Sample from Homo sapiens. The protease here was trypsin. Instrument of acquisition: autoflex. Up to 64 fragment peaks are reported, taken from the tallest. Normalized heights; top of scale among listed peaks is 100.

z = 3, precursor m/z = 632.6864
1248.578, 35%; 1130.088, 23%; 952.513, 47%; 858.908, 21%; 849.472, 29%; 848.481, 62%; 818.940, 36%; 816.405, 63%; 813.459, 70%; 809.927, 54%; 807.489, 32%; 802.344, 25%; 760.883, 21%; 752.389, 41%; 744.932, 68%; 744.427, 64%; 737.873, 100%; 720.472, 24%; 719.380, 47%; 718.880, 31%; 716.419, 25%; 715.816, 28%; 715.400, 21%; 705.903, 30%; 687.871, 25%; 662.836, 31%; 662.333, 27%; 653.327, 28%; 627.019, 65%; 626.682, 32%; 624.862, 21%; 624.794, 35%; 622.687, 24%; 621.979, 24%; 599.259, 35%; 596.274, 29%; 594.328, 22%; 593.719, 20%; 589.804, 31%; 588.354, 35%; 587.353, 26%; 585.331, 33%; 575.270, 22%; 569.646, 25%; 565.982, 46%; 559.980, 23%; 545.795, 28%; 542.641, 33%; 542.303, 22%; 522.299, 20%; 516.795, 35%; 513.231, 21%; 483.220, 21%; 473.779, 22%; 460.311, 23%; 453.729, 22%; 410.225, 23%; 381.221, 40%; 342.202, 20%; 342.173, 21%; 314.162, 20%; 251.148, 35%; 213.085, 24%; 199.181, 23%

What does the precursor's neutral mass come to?
The value is 1895.037 Da, the product of (m/z − 1.00728) and 3.

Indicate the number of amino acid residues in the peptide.
17 residues long.

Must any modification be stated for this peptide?
The answer is no.

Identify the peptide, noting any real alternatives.
SLAHLETLSHSFILSLK
Confidence: 99%

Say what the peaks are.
{"460.311": "y4+", "522.299": "b5+", "542.303": "y14+++", "542.641": "y14+++ isotope", "565.982": "y15+++", "626.682": "precursor-H2O+++", "627.019": "precursor-NH3+++", "653.327": "b12-H2O++", "662.333": "b12++", "662.836": "b12++ isotope", "718.880": "b13++", "719.380": "b13++ isotope", "720.472": "y6+", "744.427": "y13++", "744.932": "y13++ isotope", "752.389": "b7+", "807.489": "y7+", "809.927": "b15-H2O++", "818.940": "b15++", "848.481": "y15++", "952.513": "b9+"}